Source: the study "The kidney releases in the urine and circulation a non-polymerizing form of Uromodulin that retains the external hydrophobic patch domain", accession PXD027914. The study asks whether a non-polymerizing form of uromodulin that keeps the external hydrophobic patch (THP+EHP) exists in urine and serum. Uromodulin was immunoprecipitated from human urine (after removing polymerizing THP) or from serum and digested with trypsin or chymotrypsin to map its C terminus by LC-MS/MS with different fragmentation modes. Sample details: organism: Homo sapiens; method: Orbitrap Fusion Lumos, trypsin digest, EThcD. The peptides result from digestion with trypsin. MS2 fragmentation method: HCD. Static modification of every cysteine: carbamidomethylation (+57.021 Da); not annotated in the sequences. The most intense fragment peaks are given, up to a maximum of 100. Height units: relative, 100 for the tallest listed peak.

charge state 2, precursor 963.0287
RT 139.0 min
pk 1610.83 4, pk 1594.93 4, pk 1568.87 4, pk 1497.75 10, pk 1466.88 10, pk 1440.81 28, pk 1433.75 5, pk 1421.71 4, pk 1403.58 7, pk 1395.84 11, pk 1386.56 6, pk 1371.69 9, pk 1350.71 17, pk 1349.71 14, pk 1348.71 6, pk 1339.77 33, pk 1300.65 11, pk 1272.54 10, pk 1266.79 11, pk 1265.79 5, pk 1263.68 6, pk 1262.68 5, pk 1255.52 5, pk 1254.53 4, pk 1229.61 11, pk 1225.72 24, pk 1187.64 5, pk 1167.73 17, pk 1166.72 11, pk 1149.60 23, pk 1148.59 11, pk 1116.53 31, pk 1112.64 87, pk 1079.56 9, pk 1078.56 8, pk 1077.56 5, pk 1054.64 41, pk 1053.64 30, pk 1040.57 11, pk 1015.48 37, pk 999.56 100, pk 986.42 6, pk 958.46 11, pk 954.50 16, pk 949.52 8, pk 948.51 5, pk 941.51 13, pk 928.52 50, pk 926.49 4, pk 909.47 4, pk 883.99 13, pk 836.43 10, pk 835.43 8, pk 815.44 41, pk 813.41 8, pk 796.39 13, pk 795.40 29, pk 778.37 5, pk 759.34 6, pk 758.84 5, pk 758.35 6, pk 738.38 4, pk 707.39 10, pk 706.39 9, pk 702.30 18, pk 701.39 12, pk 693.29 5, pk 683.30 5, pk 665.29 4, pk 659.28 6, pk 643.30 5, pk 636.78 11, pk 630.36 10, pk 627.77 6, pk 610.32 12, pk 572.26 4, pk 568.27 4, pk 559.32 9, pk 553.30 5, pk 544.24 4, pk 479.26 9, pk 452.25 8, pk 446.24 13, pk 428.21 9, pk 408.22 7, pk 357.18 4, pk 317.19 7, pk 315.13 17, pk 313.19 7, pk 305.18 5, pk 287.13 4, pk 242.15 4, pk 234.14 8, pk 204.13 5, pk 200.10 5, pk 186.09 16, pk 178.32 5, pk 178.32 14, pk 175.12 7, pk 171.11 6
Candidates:
* AVADQTNLLALNAAIEAAR, probability 90%
Elemental formula: C82H141N25O28
Intensity explained: 45%
Measured neutral mass: 1924.043 Da
Order not shown by the fragments: A1-V2
Fragment assignments: y10+ (999.56) | y11+ (1112.64) | y9+ (928.52) | y8+ (815.44) | y13+ (1339.77) | b8-H2O+ (795.40) | y14+ (1440.81) | y12+ (1225.72) | int ADQ (315.13) | b14-NH3+ 13C (1350.71) | int NA (186.09) | b14-NH3+ (1349.71) | y4+ (446.24) | y7+ (701.39) | y6+ (630.36) | y5+ (559.32) | b8+ (813.41) | y3+ (317.19) | y1+ (175.12) | b14-H2O+ (1348.71) | b2+ (171.11) | b7-NH3+ (683.30) | b9-NH3+ (909.47) | b9+ (926.49) | b6-H2O+ (568.27) | b3+ (242.15) | b4+ (357.18) | y15+ (1568.87)